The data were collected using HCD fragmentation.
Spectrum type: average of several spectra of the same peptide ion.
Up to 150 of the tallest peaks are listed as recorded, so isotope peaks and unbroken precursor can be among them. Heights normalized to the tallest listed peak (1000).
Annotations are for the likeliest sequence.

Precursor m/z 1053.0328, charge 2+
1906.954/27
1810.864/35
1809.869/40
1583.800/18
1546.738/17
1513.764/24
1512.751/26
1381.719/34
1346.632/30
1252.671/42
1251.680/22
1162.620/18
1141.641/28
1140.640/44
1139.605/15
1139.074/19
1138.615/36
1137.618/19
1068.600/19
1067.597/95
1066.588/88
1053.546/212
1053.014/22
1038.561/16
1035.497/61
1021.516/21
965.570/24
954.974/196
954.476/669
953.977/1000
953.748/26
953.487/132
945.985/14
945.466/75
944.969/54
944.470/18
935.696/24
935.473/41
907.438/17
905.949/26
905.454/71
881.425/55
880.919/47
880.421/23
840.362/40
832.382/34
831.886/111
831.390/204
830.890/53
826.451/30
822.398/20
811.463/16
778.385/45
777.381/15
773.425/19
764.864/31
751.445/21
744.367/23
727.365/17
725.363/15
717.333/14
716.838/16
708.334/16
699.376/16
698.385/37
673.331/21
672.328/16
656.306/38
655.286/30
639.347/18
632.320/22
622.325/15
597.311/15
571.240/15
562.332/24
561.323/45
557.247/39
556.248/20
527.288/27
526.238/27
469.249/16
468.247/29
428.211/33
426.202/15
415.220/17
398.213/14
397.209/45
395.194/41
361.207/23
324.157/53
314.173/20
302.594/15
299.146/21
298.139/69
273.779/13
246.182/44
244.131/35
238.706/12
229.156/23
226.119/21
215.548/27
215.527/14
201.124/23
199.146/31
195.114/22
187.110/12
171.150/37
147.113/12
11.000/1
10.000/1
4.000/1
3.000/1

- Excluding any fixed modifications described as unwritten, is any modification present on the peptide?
  Yes. What should be reported: deamidation on N9.

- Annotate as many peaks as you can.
  147.113 = y_1 +K | 246.182 = y_2 +V | 361.207 = y_3 +D | 561.323 = y_5 +SL | 698.385 = y_6 +H | 811.463 = y_7 +L | 1066.588 = y_10 +PAS | 1137.618 = y_11 +A | 1252.671 = y_12 +N(deam) | 1381.719 = y_13 +E | 1512.751 = y_14 +M | 1583.800 = y_15 +A | 1809.869 = y_17 +PE | 905.454 = y_17^2+ | 1906.954 = y_18 +P | 953.977 = y_18^2+ | 199.146 = b_2 +VV | 229.156 = y_2-NH3 | 944.969 = y_18-H2O^2+ | 945.466 = y_18-NH3^2+ | 171.150 = a_2 | 195.114 = internal PP | 201.124 = internal SL | 298.139 = internal PEA | 324.157 = internal PPE | 395.194 = internal PPEA | 415.220 = internal SLDV | 526.238 = internal PPEAM | 655.286 = internal PPEAME | 299.146 = internal PEA isotope | 562.332 = y_5 isotope | 699.376 = y_6 isotope | 905.949 = y_17^2+ isotope | 954.476 = y_18^2+ isotope | 954.974 = y_18^2+ 2nd isotope | 1067.597 = y_10 isotope | 1068.600 = y_10 2nd isotope | 1513.764 = y_14 isotope | 1810.864 = y_17 isotope

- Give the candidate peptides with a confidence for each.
  VVPPEAMEN(deam)APASLHSLDVK
Reliability: 99%

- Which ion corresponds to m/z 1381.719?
  m/z 1381.719 is labelled y_13, which refers to the last 13 residues (ENAPASLHSLDVK), charge 1+.

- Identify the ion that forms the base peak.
  The peak at m/z 953.977 is assigned to y_18^2+, which represents the last 18 residues (PPEAMENAPASLHSLDVK), charge 2+.

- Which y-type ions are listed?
  y1, y2, y3, y5, y6, y7, y10, y11, y12, y13, y14, y15, y17 and y18.

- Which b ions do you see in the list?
  b2.